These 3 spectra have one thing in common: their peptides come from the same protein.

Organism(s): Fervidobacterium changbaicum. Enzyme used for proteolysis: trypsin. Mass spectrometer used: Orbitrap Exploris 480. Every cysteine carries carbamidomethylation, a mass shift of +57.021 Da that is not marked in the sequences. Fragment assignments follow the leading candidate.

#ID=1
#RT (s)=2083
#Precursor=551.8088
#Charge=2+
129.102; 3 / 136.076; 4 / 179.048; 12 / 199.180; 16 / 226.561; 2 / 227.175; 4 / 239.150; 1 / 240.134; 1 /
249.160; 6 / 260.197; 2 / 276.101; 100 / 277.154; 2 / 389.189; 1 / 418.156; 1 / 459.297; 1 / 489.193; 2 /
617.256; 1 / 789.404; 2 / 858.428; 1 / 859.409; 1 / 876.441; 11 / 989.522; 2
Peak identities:
199.180  a2
876.441  y8
227.175  b2
260.197  y2
989.522  y9
789.404  y7
859.409  y8-NH3
418.156  internal SSQD
459.297  y4
858.428  y8-H2O
Best match: IISSQDAQKL
Match probability: 0.99

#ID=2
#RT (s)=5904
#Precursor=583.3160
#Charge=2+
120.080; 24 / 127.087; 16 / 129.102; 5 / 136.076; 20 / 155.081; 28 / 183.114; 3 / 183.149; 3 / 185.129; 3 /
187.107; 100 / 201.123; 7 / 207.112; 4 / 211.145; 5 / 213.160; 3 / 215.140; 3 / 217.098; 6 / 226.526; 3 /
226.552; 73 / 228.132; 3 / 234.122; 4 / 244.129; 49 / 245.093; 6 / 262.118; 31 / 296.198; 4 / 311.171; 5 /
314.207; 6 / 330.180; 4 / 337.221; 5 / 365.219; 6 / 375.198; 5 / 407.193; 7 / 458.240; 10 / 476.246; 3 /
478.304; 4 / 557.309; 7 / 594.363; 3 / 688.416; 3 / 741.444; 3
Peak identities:
187.107  y2
244.129  y3
262.118  b2
155.081  internal GP
120.080  immonium F
136.076  immonium Y
127.087  internal GP-CO
458.240  b4-H2O
407.193  y4
557.309  b5-H2O
201.123  internal TV
314.207  internal ITV
245.093  b2-NH3
375.198  b3
296.198  internal ITV-H2O
234.122  a2
228.132  internal NI
741.444  b7-H2O
213.160  internal VL
476.246  b4
185.129  internal LA
688.416  b6
183.114  internal TV-H2O
215.140  internal IT
Best match: FNITVLAYGPA
Match probability: 0.99

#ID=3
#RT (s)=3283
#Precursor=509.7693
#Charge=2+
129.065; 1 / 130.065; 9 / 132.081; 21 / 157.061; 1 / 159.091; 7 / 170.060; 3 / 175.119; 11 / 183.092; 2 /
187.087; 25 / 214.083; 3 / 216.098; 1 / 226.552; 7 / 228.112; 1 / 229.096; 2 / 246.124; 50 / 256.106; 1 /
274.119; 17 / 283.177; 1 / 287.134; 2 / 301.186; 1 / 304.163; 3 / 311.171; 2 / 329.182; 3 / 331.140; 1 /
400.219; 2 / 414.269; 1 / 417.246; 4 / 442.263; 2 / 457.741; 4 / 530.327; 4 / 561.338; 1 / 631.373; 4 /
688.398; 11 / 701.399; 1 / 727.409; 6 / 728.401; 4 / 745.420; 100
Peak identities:
745.420  y7
246.124  a2
274.119  b2
688.398  y6
175.119  y1
159.091  immonium W
727.409  y7-H2O
728.401  y7-NH3
631.373  y5
530.327  y4
457.741  y8-NH3 2+
417.246  y3
329.182  internal GGTL
304.163  y2
287.134  y2-NH3
400.219  y3-NH3
256.106  b2-H2O
216.098  internal GGT
331.140  b3
Best match: SWGGTLIER
Match probability: 0.99

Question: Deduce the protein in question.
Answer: Peptide ABC transporter substrate-binding protein (CBS1_06675, A0ABX5QSF3).

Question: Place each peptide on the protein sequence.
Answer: SWGGTLIER (64-72), IISSQDAQKL (254-263), FNITVLAYGPA (295-305).

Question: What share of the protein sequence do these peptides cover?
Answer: 5%, that is 30 of 582 residues.